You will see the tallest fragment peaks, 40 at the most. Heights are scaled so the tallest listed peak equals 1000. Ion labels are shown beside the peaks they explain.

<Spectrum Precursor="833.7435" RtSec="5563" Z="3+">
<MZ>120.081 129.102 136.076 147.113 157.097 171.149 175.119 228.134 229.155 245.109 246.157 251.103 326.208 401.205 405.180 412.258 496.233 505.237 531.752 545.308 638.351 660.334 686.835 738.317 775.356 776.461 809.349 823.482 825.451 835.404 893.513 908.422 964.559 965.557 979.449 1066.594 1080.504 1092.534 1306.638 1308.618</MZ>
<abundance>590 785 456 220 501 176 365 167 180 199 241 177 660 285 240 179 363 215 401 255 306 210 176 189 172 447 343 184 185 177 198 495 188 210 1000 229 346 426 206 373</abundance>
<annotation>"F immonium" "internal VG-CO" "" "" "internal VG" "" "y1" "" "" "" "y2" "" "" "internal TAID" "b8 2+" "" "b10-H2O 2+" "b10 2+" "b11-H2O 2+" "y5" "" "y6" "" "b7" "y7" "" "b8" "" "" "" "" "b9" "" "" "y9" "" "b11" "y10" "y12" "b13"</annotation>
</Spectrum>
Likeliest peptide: HVGDTNNAVTAIDVLFGDDAVEAR
Chance of being right: 99%
Molecular formula: C106H167N31O39 | Monoisotopic mass: 2498.2037 Da | Error: +2.0 ppm | Intensity explained: 63% | Bonds covered: 14 of 23 | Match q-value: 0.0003 | Precursor neutral mass: 2498.209 Da

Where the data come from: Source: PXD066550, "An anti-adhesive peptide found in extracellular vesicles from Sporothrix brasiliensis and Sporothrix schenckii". The sample originates from Sporothrix sp. Peptides were produced with trypsin as the protease. Instrument used: Orbitrap Exploris 480. Fragmentation used: HCD.